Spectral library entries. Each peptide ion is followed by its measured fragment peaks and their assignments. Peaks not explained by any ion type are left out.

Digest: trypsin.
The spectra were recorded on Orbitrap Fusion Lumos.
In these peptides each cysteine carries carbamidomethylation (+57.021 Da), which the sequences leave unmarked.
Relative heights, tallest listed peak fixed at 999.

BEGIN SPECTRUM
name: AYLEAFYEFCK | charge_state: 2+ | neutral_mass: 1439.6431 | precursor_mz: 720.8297
       mz abundance annotation
=============================
  129.102       468    y1-H2O
  130.086       113    y1-NH3
  136.076       999 immonium Y
  147.112       216        y1
  207.113       974        a2
  215.139       313 int LE-CO
  235.108       636        b2
  243.133       265    int LE
  249.158       114 int YL-CO
  277.155        70    int YL
  289.134        90    y2-H2O
  293.115       151    int YE
  307.143       537        y2
  308.107       150    int FC
  311.137        82    int FY
  314.172       129   int LEA
  348.195        91        b3
  382.175        87   int AFY
  440.182       182   int FYE
  454.211       534        y3
  477.242        72        b4
  511.219       101  int EAFY
  583.255       299        y4
  746.312       562        y5
  893.383       340        y6
  964.419       692        y7
 1075.460       145    y8-H2O
 1093.465       507        y8
 1206.554       153        y9
END SPECTRUM
Match probability: 0.99